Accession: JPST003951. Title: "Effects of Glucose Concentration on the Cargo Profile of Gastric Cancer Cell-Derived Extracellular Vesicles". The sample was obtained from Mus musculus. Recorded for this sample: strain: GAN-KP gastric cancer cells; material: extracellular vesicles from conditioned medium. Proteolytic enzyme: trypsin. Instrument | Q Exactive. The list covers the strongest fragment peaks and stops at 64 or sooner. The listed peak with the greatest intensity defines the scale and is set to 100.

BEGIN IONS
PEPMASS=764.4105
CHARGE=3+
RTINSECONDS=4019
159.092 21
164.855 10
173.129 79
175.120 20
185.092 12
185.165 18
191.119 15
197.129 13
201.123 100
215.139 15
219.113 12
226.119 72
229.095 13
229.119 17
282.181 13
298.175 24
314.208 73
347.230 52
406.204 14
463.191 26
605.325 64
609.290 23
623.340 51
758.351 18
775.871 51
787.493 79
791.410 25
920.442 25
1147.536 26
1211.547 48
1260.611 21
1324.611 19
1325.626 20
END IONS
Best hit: SLLLTTIPQIGSM[Oxidation]EWSETLR - probable
Modified residues: oxidation on M13; Precursor mass error: +9.5 ppm; Explained intensity: 55%; Neutral mass: 2290.210 Da
Ion assignments: 159.092 Imm-W; 173.129 a2; 175.120 y1; 197.129 int(LT-H2O); 201.123 b2; 215.139 int(LT); 226.119 int(PQ); 314.208 b3; 605.325 y5; 791.410 y6; 920.442 y7; 1147.536 y10-CH4SO; 1211.547 y10; 1324.611 y11